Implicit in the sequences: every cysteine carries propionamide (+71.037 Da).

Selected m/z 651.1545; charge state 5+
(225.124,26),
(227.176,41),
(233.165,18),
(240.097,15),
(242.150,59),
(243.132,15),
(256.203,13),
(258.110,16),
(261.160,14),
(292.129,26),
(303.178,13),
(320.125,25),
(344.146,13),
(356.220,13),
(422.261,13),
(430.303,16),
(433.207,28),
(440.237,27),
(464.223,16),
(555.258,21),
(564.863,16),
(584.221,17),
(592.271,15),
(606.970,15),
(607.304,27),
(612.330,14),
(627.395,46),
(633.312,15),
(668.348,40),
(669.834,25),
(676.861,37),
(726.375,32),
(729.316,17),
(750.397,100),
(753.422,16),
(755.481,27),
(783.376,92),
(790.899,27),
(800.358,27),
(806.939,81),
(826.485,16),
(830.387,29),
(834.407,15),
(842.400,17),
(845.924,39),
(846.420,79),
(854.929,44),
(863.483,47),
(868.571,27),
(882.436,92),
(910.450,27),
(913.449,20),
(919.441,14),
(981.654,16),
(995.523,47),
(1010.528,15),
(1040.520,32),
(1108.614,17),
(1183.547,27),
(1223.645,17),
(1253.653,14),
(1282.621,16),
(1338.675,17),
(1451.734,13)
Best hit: LLELLGHYQESGSVIIFVDKQEHADGLLK [strong]
Mods: none
Theoretical neutral mass: 3250.7238 Da
Precursor mass error: +3.8 ppm
Intensity explained: 23%
Annotation: y13 2+ 750.397, y14 2+ 806.939, y15 2+ 863.483, b2 227.176, y12-NH3 2+ 668.348, y12 2+ 676.861, y7 753.422, y4 430.303, y9 1010.528, y11 1253.653, b3 356.220

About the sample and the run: Sample organism: Homo sapiens. Sample details: material: anti-Flag immunoprecipitate from whole-cell lysate; extract: Flag affinity pull-down, SDS-PAGE gel bands. Protease: trypsin. Mass spectrometer Q Exactive HF, fragmentation HCD.